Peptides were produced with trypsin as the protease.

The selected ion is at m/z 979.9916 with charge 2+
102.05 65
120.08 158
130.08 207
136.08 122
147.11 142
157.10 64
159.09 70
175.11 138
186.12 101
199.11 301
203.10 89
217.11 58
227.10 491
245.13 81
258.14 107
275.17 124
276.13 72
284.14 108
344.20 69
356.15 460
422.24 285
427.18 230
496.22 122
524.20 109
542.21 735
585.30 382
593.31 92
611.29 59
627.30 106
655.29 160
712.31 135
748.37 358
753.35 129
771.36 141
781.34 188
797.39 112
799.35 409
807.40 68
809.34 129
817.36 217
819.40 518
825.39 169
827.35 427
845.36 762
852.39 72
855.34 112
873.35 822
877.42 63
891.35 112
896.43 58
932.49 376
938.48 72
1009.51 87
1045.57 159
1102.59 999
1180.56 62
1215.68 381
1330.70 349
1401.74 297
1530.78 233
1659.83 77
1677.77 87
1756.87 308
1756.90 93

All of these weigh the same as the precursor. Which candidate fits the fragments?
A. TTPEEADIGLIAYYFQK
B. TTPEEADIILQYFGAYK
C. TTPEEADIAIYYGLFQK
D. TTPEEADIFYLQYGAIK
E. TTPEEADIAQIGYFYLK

A
How many b and y ions match? 16 for A, 11 for B, 11 for C, 9 for D and 9 for E.

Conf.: 99%
Annotation: 147.11 -> y1, 275.17 -> y2, 422.24 -> y3, 585.30 -> y4, 748.37 -> y5, 819.40 -> y6, 932.49 -> y7, 1045.57 -> y8, 1102.59 -> y9, 1215.68 -> y10, 1330.70 -> y11, 1401.74 -> y12, 1530.78 -> y13, 1659.83 -> y14, 1756.87 -> y15, 203.10 -> b2, 130.08 -> y1-NH3, 258.14 -> y2-NH3, 175.11 -> a2, 199.11 -> internal TP, 227.10 -> internal PE, 276.13 -> internal FQ, 356.15 -> internal PEE, 427.18 -> internal PEEA, 542.21 -> internal PEEAD, 102.05 -> Imm-E, 120.08 -> Imm-F, 136.08 -> Imm-Y